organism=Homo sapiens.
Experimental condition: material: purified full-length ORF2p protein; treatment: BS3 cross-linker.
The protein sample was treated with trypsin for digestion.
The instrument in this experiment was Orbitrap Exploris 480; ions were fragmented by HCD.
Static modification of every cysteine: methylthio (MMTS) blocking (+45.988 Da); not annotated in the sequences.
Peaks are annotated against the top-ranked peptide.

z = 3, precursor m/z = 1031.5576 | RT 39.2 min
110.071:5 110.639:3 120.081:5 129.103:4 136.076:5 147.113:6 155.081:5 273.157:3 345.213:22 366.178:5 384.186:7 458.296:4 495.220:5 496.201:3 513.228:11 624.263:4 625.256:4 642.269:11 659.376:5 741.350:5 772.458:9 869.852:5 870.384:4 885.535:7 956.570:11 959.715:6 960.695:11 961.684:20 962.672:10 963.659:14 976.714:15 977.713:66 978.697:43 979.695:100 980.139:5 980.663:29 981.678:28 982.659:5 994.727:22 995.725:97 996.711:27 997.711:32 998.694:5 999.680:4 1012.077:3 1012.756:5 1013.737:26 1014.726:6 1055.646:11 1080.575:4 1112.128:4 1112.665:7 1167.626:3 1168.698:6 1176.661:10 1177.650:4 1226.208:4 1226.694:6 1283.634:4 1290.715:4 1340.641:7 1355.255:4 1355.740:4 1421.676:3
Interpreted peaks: 147.113 y1; 345.213 y3; 458.296 y4; 659.376 y6; 772.458 y7; 885.535 y8; 956.570 y9; 1055.646 y10; 1012.077 y19++; 1112.128 y21++; 1176.661 y22++; 1226.208 y23++; 1290.715 y24++; 1355.255 y25++; 384.186 b3; 513.228 b4; 642.269 b5; 741.350 b6; 870.384 b7; 1340.641 b11; 129.103 y1-H2O; 366.178 b3-H2O; 495.220 b4-H2O; 496.201 b4-NH3; 624.263 b5-H2O; 625.256 b5-NH3
Best hit: [Formyl]-LNQEEVESLNRPITGSEIVAIINSLPTK (0.60)
Measured neutral mass: 3091.651 Da